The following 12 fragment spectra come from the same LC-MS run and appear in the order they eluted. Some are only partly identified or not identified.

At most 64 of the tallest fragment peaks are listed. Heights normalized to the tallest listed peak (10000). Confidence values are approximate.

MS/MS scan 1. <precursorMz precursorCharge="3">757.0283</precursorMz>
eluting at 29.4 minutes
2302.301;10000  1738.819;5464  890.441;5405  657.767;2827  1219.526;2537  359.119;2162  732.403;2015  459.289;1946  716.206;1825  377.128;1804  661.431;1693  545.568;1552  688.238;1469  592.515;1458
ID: SSDSIDDSEAAANPHVDVPSKK
Confidence: 60%
Alternative assignments: another sequence or form (prob. 40%)
Peaks accounted for:
y4 459.289
y17^2+ 890.441
b4 377.128
b4-H2O 359.119

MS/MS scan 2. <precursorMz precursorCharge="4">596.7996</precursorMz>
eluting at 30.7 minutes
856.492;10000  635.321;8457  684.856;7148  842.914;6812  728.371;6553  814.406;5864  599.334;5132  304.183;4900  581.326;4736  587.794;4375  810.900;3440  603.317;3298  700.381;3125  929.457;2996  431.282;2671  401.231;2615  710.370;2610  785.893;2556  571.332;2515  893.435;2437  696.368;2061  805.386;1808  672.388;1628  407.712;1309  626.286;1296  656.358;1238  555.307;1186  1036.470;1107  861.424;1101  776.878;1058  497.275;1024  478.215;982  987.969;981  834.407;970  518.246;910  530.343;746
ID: FRPPTTGGDSVM[Oxidation]EHPQTVGLNK
Confidence: 90%
Alternative assignments: nothing close
Share of listed intensity explained: 78% | Bond coverage: 12 of 21 | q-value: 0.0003
Peaks accounted for:
y5 530.343
y8 856.492
y9^2+ 497.275
y11^2+ 635.321
y12^2+ 684.856
y13^2+ 728.371
y14^2+ 785.893
y15^2+ 814.406
y16^2+ 842.914
y17^2+ 893.435
b2 304.183
b3 401.231
b5 599.334
b6 700.381
b8^2+ 407.712
b9 929.457
y11-CH4SO^2+ 603.317
y13-CH4SO^2+ 696.368
y14-H2O^2+ 776.878
y15-H2O^2+ 805.386
y16-NH3^2+ 834.407
b5-H2O 581.326
a6 672.388

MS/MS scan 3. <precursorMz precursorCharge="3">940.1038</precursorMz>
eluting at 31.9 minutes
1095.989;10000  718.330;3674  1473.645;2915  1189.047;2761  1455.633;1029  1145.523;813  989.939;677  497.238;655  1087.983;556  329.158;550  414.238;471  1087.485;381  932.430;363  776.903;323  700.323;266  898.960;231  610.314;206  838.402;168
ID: AAEGISVPDNSQGQSDKDTSIPETDEK
Confidence: 60%
Alternative assignments: another sequence or form (prob. 40%)
Peaks accounted for:
y6 718.330
y18^2+ 989.939
y20^2+ 1095.989
y21^2+ 1145.523
y22^2+ 1189.047
y6-H2O 700.323
y20-NH3^2+ 1087.485
b7-H2O 610.314
y20-NH3^2+ isotope 1087.983

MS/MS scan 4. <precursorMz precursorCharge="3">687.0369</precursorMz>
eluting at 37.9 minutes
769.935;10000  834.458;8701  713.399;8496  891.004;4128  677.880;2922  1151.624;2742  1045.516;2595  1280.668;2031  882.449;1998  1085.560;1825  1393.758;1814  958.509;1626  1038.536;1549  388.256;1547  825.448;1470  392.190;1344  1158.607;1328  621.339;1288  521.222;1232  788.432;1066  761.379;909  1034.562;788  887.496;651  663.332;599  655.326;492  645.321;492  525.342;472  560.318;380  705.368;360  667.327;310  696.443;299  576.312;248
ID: DYLEIALRPVQGSGGDIGAK
Confidence: 90%
Alternative assignments: nothing close
Share of listed intensity explained: 65% | Bond coverage: 9 of 19 | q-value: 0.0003
Peaks accounted for:
y4 388.256
y9 761.379
y12 1085.560
y13^2+ 621.339
y14^2+ 677.880
y15^2+ 713.399
y16^2+ 769.935
y17^2+ 834.458
y18^2+ 891.004
b4 521.222
y17-H2O^2+ 825.448

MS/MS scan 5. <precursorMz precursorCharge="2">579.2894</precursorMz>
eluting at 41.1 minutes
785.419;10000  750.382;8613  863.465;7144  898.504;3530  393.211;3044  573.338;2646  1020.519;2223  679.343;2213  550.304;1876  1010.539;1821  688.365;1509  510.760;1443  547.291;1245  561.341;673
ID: M[Oxidation]FLAEIFDR
Confidence: 99%
Alternative assignments: nothing close
Share of listed intensity explained: 48% | Bond coverage: 5 of 8 | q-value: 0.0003
Peaks accounted for:
y4 550.304
y5 679.343
y6 750.382
y7 863.465
y8 1010.539
p-CH4SO^2+ 547.291
Likely co-fragmented peptide: IFLPDGLLDR, 2+, precursor 579.83. Ions: y5 573.338, y6 688.365, y7 785.419, y8 898.504

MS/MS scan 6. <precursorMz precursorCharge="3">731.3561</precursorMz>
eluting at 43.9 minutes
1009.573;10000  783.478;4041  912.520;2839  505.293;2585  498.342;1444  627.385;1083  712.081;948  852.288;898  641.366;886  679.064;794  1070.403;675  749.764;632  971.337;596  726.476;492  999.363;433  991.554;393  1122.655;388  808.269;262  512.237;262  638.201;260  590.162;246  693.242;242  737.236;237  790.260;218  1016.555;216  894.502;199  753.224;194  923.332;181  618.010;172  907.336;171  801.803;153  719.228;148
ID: VYDDEDDFALPEGVEPLLR
Confidence: 90%
Alternative assignments: nothing close
Share of listed intensity explained: 78% | Bond coverage: 8 of 18 | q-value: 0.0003
Peaks accounted for:
y4 498.342
y5 627.385
y7 783.478
y8 912.520
y9 1009.573
y9^2+ 505.293
y10 1122.655
b7 852.288
b8 999.363
b9 1070.403
y8-H2O 894.502
y9-H2O 991.554
int PEGVE 512.237

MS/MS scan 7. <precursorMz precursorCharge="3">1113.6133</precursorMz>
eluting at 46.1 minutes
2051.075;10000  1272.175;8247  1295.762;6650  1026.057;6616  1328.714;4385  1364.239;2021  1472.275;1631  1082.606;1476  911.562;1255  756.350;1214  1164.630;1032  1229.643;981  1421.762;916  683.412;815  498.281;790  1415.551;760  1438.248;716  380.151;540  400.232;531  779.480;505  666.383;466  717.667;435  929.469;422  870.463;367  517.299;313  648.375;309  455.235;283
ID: ALVITNAISEYLPDEQTGKPSSLPALLQELK
Confidence: 90%
Alternative assignments: nothing close
Share of listed intensity explained: 62% | Bond coverage: 8 of 30 | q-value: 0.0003
Peaks accounted for:
y4 517.299
y8 911.562
y12 1295.762
y12^2+ 648.375
y19^2+ 1026.057
y20^2+ 1082.606
y23^2+ 1272.175
y24^2+ 1328.714
y25^2+ 1364.239
b7 683.412
b7-NH3 666.383
b8-NH3 779.480

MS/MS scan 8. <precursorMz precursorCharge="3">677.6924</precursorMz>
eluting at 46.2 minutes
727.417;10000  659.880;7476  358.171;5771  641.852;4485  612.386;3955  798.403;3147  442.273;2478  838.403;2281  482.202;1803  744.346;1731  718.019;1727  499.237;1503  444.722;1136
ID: NQPSIIFFDEIDGLAPVR
Confidence: 60%
Alternative assignments: another sequence or form (prob. 40%)
Peaks accounted for:
y4 442.273
y6 612.386
y7 727.417

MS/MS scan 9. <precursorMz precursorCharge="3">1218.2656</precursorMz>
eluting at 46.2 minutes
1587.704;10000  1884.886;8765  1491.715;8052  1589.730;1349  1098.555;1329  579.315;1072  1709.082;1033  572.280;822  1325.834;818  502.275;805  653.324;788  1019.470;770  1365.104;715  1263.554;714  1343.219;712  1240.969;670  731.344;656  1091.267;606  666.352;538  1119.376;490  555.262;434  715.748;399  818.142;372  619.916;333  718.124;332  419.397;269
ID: ANTWVVPPVVADSPSTFPSLPVEDETWGGDGGGVGR
Confidence: 60%
Alternative assignments: another sequence or form (prob. 40%)
Peaks accounted for:
y6 502.275
y9 731.344
y16 1587.704
y19 1884.886
y30^2+ 1491.715
b5 572.280
b5-NH3 555.262
int PPVVAD 579.315

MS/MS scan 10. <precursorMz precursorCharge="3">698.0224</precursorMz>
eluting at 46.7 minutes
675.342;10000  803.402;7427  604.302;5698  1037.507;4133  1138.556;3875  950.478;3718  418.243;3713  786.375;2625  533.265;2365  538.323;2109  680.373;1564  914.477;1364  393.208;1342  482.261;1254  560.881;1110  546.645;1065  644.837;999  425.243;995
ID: IDPLVGDLMTSFQAADSGVR
Confidence: 90%
Alternative assignments: nothing close
Share of listed intensity explained: 87% | Bond coverage: 9 of 19 | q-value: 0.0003
Peaks accounted for:
y4 418.243
y5 533.265
y6 604.302
y7 675.342
y8 803.402
y9 950.478
y10 1037.507
y11 1138.556
b5 538.323
y8-NH3 786.375
int DPLV 425.243
int PLVGD 482.261

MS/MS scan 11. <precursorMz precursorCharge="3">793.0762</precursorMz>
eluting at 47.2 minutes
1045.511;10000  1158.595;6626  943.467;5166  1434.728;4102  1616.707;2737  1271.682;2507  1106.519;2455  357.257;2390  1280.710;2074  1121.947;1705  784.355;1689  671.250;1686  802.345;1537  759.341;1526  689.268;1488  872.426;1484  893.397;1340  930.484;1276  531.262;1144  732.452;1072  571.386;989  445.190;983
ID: NVAAGMTGGLAYLLDEDDTLLPK
Confidence: 90%
Alternative assignments: nothing close
Share of listed intensity explained: 69% | Bond coverage: 9 of 22 | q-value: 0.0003
Peaks accounted for:
y3 357.257
y5 571.386
y8 930.484
y9 1045.511
y10 1158.595
y11 1271.682
y12 1434.728
b9 759.341
b10 872.426
b11 943.467
b12 1106.519

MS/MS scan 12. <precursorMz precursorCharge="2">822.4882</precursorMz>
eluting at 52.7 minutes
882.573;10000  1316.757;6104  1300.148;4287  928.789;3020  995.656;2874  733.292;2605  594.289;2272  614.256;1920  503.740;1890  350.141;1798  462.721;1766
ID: DIVSSFLPEVILALK
Confidence: 60%
Alternative assignments: another sequence or form (prob. 40%)
Peaks accounted for:
y8 882.573
y9 995.656
y12 1316.757

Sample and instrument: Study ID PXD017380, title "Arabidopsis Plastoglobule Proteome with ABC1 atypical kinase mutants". Derived from Arabidopsis thaliana. Sample conditions: strain: Col-0; time: 2.5 weeks growth; medium: soil, 16 hour photoperiod. Digestion of the proteins employed trypsin. These spectra were measured on Q Exactive.